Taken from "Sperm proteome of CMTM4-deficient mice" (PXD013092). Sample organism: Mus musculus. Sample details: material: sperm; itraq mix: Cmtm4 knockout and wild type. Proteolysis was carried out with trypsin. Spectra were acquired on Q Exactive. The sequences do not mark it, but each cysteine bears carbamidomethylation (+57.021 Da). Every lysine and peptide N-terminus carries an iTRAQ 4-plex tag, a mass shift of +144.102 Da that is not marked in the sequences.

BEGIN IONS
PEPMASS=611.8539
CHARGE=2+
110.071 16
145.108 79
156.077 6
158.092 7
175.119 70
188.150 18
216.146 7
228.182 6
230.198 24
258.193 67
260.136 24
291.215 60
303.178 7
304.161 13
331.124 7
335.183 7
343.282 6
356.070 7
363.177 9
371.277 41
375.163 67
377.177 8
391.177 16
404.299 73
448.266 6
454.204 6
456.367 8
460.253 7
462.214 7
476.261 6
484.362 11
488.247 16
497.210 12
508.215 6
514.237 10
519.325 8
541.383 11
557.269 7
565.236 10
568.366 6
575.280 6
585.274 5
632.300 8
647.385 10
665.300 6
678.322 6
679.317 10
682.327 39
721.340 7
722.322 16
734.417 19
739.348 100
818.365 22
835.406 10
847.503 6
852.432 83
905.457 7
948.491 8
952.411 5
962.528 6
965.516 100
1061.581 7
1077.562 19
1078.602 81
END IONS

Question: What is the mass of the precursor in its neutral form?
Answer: That works out to 1221.693 Da: (m/z − 1.00728) × 2.

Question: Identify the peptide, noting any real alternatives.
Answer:
- IILGPAHSDR (firm, 99%)

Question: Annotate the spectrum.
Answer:
110.07	Imm-H
145.11	cleaved tag
158.09	y1-17
175.12	y1
230.20	a1
258.19	b1
343.28	a2
363.18	int(GPAH)
371.28	b2
377.18	y3
456.37	a3
484.36	b3
497.21	y4-17
508.22	int(PAHSD)
514.24	y4
541.38	b4
585.27	y5
665.30	y6-17
682.33	y6
721.34	y7-18
722.32	y7-17
739.35	y7
835.41	y8-17
852.43	y8
948.49	y9-17
965.52	y9

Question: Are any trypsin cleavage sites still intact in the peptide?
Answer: None were missed.

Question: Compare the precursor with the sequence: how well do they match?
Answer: The mass error is -1.6 ppm, as the calculated m/z is 611.8549.

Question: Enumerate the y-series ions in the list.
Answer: y1, y3, y4, y5, y6, y7, y8 and y9.

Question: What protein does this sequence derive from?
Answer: Cell adhesion molecule CEACAM10 (Ceacam10, Q61400), residues 209 to 218.